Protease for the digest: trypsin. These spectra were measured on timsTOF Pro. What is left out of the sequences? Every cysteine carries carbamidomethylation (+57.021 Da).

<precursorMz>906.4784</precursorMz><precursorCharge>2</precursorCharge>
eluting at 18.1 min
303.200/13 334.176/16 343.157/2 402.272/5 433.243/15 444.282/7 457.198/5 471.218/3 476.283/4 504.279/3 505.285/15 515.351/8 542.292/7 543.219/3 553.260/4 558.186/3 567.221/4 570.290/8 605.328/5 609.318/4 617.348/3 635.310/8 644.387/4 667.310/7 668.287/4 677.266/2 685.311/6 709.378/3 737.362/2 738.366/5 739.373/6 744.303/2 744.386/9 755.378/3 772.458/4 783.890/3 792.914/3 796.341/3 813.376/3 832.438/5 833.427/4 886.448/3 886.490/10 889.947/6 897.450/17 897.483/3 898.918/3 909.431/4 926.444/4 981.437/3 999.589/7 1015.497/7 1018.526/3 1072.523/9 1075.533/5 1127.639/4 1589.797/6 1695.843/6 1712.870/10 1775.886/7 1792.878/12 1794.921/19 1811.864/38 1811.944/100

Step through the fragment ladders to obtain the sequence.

The neutral mass is 1810.942 Da for the 2+ precursor at m/z 906.4784.

Series: y; read from: C-terminus; start: water plus a proton (19.018):
y 303.200: +284.182 = a gap, perhaps K + R
y 402.272: +99.072 = V
y 515.351: +113.079 = L/I
y 644.387: +129.036 = E
y 772.458: +128.071 = Q
y 886.490: +114.032 = N
y 999.589: +113.099 = L/I
y 1127.639: +128.050 = Q
y 1712.870: +585.231 = a gap, left open
The whole peptide (MH+) lies 99.08 above the last y ion, matching V

From a start of one proton (1.007), the b ions read from the N-terminal end:
b 343.157: +342.150 = a gap, left open
b 457.198: +114.041 = N
b 570.290: +113.092 = L/I
b 685.311: +115.021 = D
b 813.376: +128.065 = Q
b 926.444: +113.068 = L/I

From b 343.157, y 1712.870 and the neutral mass: 243.07 = a gap, perhaps D + Q, or E + N

What the steps support is V{243.07}NLDQLNQELV{284.182}; they leave the rest open. Mass does not tell L from I, so L stands for either.

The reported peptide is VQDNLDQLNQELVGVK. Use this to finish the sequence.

QD weighs 243.086, for the gap of 243.07.
GVK weighs 284.185, for the gap of 284.182.
The peptide's calculated mass is 1810.942 Da.

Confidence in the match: confident
Identified fragments: 303.200 y3; 343.157 b3; 402.272 y4; 457.198 b4; 471.218 int. QDNL; 515.351 y5; 542.292 a5; 553.260 b5-NH3; 570.290 b5; 644.387 y6; 667.310 b6-H2O; 668.287 b6-NH3; 685.311 b6; 772.458 y7; 783.890 y14-H2O++; 792.914 y14++; 796.341 b7-NH3; 813.376 b7; 886.490 y8; 897.483 precursor-H2O++; 909.431 b8-NH3; 926.444 b8; 999.589 y9; 1127.639 y10; 1695.843 y15-NH3; 1712.870 y15; 1811.944 precursor